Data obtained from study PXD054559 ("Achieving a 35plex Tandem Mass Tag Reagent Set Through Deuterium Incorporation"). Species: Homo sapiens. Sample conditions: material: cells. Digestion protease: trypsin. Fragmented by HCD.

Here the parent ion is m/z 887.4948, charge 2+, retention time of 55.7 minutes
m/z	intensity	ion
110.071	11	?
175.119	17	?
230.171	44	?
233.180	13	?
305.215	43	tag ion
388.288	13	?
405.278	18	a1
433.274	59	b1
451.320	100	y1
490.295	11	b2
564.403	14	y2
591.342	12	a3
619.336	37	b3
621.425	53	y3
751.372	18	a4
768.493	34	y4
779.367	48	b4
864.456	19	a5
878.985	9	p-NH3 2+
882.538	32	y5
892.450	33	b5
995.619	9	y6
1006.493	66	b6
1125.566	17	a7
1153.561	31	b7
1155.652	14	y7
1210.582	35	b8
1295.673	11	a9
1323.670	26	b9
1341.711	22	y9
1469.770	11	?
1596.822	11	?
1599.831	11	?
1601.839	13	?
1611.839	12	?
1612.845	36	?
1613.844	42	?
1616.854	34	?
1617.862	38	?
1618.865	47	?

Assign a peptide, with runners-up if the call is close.
[+304.2071]-QGEC[+57.0215]LNFGIK[+304.2071] [confident]